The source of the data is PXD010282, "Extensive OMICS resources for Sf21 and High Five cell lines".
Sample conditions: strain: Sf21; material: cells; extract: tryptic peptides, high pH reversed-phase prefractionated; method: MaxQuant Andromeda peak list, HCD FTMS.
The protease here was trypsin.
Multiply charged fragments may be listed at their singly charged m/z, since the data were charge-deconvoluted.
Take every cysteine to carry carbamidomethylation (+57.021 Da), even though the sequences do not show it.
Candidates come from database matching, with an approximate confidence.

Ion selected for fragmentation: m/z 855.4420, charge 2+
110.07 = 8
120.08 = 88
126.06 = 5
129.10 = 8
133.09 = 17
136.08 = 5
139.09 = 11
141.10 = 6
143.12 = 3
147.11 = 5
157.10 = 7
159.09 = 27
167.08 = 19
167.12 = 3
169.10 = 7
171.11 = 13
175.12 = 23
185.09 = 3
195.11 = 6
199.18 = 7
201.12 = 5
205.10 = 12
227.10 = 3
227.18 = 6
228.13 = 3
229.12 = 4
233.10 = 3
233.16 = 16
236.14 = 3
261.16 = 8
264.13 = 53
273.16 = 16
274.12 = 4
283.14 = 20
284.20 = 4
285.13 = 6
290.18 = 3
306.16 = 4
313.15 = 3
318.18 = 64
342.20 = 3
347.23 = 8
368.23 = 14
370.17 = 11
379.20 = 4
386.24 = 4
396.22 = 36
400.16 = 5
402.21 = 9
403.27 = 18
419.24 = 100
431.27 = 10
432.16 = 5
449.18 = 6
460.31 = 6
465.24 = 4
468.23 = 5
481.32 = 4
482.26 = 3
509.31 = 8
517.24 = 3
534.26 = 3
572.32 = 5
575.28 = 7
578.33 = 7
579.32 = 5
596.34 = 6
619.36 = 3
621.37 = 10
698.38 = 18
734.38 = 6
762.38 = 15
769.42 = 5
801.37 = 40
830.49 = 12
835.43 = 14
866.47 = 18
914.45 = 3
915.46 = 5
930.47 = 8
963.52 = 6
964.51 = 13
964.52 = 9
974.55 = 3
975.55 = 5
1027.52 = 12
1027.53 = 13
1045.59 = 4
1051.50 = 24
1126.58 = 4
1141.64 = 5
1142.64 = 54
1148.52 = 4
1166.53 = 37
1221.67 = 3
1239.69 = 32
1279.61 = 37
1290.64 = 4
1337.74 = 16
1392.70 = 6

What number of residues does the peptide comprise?
15 residues.

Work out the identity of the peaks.
y1 = 175.12 | y3 = 419.24 | y4 = 534.26 | y6 = 734.38 | y7 = 835.43 | y9 = 1051.50 | y10 = 1166.53 | y11 = 1279.61 | y12 = 1392.70 | b2 = 171.11 | b3 = 318.18 | b4 = 431.27 | y3-NH3 = 402.21 | y4-NH3 = 517.24 | y10-H2O = 1148.52 | a2 = 143.12 | a3 = 290.18 | a4 = 403.27 | internal IID = 342.20 | immonium F = 120.08

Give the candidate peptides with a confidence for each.
IGFIIDSETLSDPFR (confidence 0.99)

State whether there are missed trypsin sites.
There are none.

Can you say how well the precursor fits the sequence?
The mass error is +1.3 ppm, as the calculated m/z is 855.4409.

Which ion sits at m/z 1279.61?
The m/z 1279.61 peak is y11, meaning the last 11 residues (IDSETLSDPFR), charge 1+.

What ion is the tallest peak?
The peak at m/z 419.24 belongs to y3, i.e. the last 3 residues (PFR), charge 1+.